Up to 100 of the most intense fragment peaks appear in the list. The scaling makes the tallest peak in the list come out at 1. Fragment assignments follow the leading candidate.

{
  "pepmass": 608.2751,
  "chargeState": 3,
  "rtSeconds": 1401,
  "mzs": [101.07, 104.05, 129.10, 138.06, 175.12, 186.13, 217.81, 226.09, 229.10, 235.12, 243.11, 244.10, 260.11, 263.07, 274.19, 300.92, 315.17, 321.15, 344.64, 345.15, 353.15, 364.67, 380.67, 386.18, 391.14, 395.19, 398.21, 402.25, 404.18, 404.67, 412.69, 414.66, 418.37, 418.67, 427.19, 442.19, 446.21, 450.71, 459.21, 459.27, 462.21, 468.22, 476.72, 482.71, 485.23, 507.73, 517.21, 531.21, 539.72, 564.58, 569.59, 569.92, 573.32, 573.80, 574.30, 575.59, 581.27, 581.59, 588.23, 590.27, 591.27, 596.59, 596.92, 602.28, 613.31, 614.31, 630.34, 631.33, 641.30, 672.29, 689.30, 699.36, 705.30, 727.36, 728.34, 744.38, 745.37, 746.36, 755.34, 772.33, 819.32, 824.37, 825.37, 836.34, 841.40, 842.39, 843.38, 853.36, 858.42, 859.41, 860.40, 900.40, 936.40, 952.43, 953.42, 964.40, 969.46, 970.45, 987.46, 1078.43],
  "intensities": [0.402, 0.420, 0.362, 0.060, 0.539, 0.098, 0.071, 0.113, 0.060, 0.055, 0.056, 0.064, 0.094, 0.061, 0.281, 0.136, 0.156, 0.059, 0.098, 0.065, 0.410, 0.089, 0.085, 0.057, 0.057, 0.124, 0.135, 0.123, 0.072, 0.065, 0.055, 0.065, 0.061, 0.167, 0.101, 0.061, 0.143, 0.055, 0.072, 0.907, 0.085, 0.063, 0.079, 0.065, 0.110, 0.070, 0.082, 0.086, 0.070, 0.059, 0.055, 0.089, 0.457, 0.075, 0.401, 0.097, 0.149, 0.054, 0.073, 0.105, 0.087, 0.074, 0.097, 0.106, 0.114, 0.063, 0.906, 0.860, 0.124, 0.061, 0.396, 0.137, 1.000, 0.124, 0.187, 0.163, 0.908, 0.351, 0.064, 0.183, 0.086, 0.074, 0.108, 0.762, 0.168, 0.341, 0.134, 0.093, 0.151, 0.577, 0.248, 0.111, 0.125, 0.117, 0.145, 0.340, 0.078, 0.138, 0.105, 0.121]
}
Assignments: b6 (705.30); y7 (745.37); y4 (459.27); y6 (630.34); b7 (836.34); y8 (859.41); y1 (175.12); y5 (573.32); imm. M (104.05); b6^2 (353.15); imm. Q (101.07); y8-17 (842.39); b8 (964.40); y2 (274.19); y7-17 (728.34); b7-64 (772.33); b7^2 (418.67); b3 (315.17); y9-17 (970.45); b4-64 (398.21); b6-64 (641.30); y3 (402.25); b9 (1078.43); y6-17 (613.31); b8-64 (900.40); p-18^3 (602.28); y9 (987.46); b5 (590.27); b2 (186.13); b6-17^2 (344.64); int MQ (260.11); y7-17^2 (364.67); b7-17 (819.32); b9-17^2 (531.21); b4 (462.21); b10-18^2 (588.23); b9^2 (539.72); b8^2 (482.71); int QD (244.10); int GNG (229.10); int M(ox)QD (391.14); int QN (243.11)
Candidate peptides: {"KGEM(ox)QDMQNN(deam)GNGQVR": "50%", "KGEM(ox)QDMQNNGN(deam)GQVR": "40%"}

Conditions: Sample details: material: bacterial cells; medium: meat simulation medium; time: exponential growth phase. The digesting enzyme was trypsin. The spectra come from Q Exactive HF-X, and fragmentation was by HCD.